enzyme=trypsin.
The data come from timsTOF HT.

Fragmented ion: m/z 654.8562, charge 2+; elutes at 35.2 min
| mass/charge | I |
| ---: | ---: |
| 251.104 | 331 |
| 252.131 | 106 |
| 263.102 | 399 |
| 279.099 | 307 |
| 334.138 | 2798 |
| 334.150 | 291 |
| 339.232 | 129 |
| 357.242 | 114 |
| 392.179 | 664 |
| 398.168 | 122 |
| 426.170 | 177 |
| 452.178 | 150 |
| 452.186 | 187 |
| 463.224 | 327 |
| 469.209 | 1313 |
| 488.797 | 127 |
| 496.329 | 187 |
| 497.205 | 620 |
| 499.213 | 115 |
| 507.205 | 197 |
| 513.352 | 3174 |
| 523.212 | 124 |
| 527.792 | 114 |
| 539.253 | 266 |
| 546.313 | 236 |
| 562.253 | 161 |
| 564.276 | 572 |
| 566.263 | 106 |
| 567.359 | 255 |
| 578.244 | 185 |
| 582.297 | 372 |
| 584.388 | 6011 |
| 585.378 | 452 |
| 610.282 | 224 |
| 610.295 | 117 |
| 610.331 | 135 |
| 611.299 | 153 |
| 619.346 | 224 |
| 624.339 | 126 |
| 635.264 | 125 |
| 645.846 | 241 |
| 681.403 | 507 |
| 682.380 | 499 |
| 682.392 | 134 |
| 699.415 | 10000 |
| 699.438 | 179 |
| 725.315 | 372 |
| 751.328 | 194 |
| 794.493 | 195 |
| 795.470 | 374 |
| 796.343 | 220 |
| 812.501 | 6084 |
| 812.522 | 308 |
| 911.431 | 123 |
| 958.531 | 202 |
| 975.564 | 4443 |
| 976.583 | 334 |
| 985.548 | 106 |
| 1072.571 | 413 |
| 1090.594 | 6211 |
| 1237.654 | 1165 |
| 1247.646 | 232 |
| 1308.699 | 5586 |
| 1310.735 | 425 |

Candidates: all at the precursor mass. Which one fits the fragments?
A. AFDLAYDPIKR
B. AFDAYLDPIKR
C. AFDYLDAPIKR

Final answer: C, AFDYLDAPIKR. Matched b and y ions by option: 6 for A, 6 for B and 12 for C.

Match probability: 99%
Identified fragments: 513.352 y4 | 584.388 y5 | 699.415 y6 | 812.501 y7 | 975.564 y8 | 1090.594 y9 | 1237.654 y10 | 334.138 b3 | 497.205 b4 | 610.282 b5 | 725.315 b6 | 796.343 b7 | 496.329 y4-NH3 | 567.359 y5-NH3 | 681.403 y6-H2O | 682.392 y6-NH3 | 794.493 y7-H2O | 795.470 y7-NH3 | 958.531 y8-NH3 | 1072.571 y9-H2O | 610.331 y10-H2O++ | 469.209 a4 | 582.297 a5 | 645.846 parent-H2O++ | 1308.699 parent | 251.104 internal DY-CO | 263.102 internal FD | 279.099 internal DY | 539.253 internal FDYL